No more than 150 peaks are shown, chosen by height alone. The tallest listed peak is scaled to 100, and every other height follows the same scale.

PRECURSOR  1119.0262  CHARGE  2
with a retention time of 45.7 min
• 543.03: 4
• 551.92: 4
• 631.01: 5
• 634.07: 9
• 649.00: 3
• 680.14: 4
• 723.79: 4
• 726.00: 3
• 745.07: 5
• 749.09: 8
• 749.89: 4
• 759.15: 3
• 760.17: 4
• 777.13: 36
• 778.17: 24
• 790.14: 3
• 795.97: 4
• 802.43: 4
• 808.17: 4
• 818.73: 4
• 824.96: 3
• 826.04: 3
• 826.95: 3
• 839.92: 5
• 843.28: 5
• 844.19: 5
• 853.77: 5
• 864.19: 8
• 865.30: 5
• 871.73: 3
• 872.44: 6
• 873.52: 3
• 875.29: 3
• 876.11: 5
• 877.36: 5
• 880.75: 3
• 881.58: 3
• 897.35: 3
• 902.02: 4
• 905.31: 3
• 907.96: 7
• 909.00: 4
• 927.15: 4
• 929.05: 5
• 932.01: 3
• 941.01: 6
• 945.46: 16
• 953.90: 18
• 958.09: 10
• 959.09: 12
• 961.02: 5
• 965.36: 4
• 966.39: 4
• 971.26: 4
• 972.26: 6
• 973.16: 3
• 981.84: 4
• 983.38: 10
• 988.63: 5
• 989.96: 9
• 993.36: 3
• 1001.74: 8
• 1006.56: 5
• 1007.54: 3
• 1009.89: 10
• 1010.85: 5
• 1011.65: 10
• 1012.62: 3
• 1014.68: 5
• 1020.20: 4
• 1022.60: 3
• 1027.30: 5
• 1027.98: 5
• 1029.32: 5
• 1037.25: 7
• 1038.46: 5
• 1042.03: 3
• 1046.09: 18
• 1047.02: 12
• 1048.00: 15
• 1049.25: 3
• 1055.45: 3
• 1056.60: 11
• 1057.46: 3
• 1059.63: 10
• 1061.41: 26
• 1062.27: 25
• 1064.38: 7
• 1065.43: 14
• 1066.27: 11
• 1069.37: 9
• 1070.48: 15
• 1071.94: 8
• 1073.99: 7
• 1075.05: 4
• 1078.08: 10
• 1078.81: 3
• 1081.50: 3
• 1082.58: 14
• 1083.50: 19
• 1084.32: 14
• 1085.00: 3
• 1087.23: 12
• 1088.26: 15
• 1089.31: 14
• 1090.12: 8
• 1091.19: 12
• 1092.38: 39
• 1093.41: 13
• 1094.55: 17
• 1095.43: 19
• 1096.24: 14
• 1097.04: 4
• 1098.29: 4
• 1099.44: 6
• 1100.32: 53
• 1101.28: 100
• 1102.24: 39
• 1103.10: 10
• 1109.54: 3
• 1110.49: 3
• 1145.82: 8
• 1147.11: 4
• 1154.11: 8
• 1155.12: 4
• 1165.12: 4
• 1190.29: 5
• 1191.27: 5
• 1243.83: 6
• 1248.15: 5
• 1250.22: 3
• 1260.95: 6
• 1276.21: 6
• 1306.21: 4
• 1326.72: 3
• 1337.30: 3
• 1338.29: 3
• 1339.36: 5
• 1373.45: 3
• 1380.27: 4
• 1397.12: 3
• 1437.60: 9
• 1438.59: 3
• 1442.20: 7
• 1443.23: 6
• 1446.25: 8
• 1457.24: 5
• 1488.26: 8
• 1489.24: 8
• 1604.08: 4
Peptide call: DGVLIC(cam)HHDVNLDDTSDIAK
Probability: 0.95
Alternatives: none in contention
Modified residues: carbamidomethylation on C6
Elemental formula: C93H149N27O35S
Mass error: -2.3 ppm
Explained intensity: 6%
Peaks accounted for: 777.13 b7-H2O; 864.19 y8; 865.30 y8 M+1; 983.38 y17^2+; 1046.09 b19^2+

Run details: The digest was prepared with trypsin. Fragmentation was done with CID. Expect fragment mass errors of up to 0.5 m/z.